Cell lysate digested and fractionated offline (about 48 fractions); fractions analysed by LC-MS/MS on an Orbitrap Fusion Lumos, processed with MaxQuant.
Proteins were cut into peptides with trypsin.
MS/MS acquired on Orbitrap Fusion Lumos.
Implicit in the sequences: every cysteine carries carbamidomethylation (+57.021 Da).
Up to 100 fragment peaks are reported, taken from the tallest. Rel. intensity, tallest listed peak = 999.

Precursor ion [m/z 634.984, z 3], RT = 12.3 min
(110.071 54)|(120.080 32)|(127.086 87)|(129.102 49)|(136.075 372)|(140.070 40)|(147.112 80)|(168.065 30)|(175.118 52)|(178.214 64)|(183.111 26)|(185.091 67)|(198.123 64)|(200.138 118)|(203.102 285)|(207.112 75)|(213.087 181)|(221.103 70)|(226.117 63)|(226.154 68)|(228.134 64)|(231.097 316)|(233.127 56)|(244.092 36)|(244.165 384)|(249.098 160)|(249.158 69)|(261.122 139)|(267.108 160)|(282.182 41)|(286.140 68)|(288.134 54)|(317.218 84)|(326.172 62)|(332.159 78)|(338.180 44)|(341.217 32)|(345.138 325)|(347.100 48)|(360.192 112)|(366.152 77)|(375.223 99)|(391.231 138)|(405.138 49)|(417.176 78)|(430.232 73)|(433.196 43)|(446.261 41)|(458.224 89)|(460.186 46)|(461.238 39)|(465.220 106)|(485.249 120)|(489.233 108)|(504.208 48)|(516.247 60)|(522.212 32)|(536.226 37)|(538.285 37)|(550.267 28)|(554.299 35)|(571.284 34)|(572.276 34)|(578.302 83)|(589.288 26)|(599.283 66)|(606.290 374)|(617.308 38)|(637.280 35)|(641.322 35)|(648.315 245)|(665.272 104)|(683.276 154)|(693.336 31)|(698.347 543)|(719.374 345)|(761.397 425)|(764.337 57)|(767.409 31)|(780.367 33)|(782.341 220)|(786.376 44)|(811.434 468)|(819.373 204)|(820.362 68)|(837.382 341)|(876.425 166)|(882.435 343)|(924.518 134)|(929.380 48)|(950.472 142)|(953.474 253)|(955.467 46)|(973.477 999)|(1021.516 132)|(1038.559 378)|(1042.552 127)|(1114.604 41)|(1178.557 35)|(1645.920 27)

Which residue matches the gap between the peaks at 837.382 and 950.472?
Difference 113.090, in line with leucine or isoleucine (L/I) (residue mass 113.084).

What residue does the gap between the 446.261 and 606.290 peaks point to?
The separation is 160.029, consistent with cysteine (C) with carbamidomethylation at residue mass 160.031.

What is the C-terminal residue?
Lysine, i.e. K.

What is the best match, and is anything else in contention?
NNHVLDSGLAYICEGLK
Posterior probability: 0.99
Other possibilities: none in contention

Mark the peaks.
mz,ion
110.071,Imm-H
129.102,y1-H2O
136.075,Imm-Y
147.112,y1
317.218,y3
347.100,internal CEG
360.192,y6++
366.152,b3
446.261,y4
460.186,internal ICEG
465.220,b4
578.302,b5
606.290,y5
693.336,b6
719.374,y6
780.367,b7
819.373,b8-H2O
820.362,b8-NH3
837.382,b8
882.435,y7
950.472,b9
953.474,y8
1021.516,b10